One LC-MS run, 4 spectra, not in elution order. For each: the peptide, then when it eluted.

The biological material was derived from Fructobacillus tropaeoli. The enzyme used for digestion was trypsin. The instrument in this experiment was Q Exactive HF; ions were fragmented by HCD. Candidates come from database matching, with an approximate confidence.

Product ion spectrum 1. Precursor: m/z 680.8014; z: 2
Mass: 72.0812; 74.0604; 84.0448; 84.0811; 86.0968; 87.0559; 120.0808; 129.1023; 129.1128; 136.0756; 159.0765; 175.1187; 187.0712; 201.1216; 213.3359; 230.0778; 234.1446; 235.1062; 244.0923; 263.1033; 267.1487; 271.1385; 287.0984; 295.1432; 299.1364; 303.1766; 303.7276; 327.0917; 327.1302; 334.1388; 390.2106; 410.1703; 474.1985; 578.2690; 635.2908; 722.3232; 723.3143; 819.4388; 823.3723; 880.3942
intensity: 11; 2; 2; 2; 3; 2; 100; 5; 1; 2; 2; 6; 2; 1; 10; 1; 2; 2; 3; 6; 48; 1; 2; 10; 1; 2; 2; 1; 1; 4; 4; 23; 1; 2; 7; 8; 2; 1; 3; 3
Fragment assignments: 175.1187 -> y(1)+, 303.1766 -> y(3)+, 390.2106 -> y(4)+, 578.2690 -> y(6)+, 635.2908 -> y(7)+, 722.3232 -> y(8)+, 823.3723 -> y(9)+, 880.3942 -> y(10)+, 295.1432 -> b(2)+, 410.1703 -> b(3)+, 267.1487 -> a(2)+, 159.0765 -> internal GT, 187.0712 -> internal DA, 235.1062 -> internal FD-CO, 244.0923 -> internal DAG, 263.1033 -> internal FD, 334.1388 -> internal FDA, 74.0604 -> immonium T, 120.0808 -> immonium F, 129.1128 -> immonium R
Possible identities:
1. FFDAGTSGGMSGAR (99%)
Retention time: 46.2 min

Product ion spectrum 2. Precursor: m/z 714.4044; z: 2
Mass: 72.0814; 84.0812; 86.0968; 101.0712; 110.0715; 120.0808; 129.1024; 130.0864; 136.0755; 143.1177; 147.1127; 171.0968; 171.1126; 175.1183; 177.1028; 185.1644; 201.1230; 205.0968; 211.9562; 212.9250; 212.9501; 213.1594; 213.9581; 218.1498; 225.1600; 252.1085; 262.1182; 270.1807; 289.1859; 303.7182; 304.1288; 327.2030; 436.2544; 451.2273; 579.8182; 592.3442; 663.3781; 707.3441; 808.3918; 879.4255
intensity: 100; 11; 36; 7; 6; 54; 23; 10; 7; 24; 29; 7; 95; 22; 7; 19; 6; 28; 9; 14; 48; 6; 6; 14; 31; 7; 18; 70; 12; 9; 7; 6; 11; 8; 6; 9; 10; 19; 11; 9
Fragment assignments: 147.1127 -> y(1)+, 218.1498 -> y(2)+, 289.1859 -> y(3)+, 436.2544 -> y(4)+, 592.3442 -> y(6)+, 663.3781 -> y(7)+, 579.8182 -> y(12)++, 171.1126 -> b(2)+, 270.1807 -> b(3)+, 129.1024 -> y(1)-H2O+, 130.0864 -> y(1)-NH3+, 201.1230 -> y(2)-NH3+, 143.1177 -> a(2)+, 185.1644 -> internal VI-CO, 213.1594 -> internal VI, 72.0814 -> immonium V, 84.0812 -> immonium K-NH3, 86.0968 -> immonium L/I, 110.0715 -> immonium H, 120.0808 -> immonium F
Possible identities:
1. VAVIGSTHAGVFAAK (99%)
Likely interfering peptide: FGGSSLATGAQFER (2+), giving 175.1183 -> y(1)+, 205.0968 -> b(2)+, 262.1182 -> b(3)+, 451.2273 -> y(3)+, 707.3441 -> y(6)+, 808.3918 -> y(7)+, 879.4255 -> y(8)+
Retention time: 49.6 min

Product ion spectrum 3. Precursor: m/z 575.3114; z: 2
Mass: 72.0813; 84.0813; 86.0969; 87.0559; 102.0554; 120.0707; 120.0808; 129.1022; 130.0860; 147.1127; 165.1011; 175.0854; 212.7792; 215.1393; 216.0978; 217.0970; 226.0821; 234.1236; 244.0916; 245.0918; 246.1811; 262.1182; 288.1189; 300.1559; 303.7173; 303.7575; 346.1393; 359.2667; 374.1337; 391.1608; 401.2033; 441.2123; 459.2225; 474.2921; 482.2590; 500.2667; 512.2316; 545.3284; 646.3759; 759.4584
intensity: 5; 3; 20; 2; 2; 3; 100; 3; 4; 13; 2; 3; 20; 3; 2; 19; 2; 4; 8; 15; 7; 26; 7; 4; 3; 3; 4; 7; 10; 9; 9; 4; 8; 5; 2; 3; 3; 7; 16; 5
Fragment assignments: 147.1127 -> y(1)+, 246.1811 -> y(2)+, 359.2667 -> y(3)+, 474.2921 -> y(4)+, 545.3284 -> y(5)+, 646.3759 -> y(6)+, 759.4584 -> y(7)+, 262.1182 -> b(2)+, 391.1608 -> b(3)+, 129.1022 -> y(1)-H2O+, 130.0860 -> y(1)-NH3+, 245.0918 -> b(2)-NH3+, 374.1337 -> b(3)-NH3+, 234.1236 -> a(2)+, 215.1393 -> internal LT, 216.0978 -> internal NE-CO, 226.0821 -> internal NE-H2O, 244.0916 -> internal NE, 288.1189 -> internal TAD, 300.1559 -> internal ADL, 401.2033 -> internal LTAD, 72.0813 -> immonium V, 84.0813 -> immonium K-NH3, 86.0969 -> immonium L/I, 87.0559 -> immonium N, 102.0554 -> immonium E, 120.0808 -> immonium F
Possible identities:
1. FNELTADLVK (99%)
Retention time: 54.8 min

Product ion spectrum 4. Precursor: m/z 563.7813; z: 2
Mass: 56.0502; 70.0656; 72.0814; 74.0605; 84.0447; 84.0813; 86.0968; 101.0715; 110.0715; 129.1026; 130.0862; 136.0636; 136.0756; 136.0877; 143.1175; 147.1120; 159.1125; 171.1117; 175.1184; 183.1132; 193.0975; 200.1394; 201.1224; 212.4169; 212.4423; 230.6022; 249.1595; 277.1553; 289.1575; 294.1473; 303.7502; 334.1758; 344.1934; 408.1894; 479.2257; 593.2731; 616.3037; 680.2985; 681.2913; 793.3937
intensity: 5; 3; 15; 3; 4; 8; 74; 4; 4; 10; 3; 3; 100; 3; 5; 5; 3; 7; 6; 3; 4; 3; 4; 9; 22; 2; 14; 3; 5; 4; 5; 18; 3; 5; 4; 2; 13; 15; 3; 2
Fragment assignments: 147.1120 -> y(1)+, 479.2257 -> y(4)+, 593.2731 -> y(5)+, 680.2985 -> y(6)+, 171.1117 -> b(2)+, 334.1758 -> b(3)+, 129.1026 -> y(1)-H2O+, 130.0862 -> y(1)-NH3+, 143.1175 -> a(2)+, 183.1132 -> internal IS-H2O, 201.1224 -> internal IS, 249.1595 -> internal YI-CO, 277.1553 -> internal YI, 84.0813 -> immonium K-NH3, 86.0968 -> immonium L/I, 136.0756 -> immonium Y
Possible identities:
1. LGYISNSNMK (99%)
Retention time: 37.7 min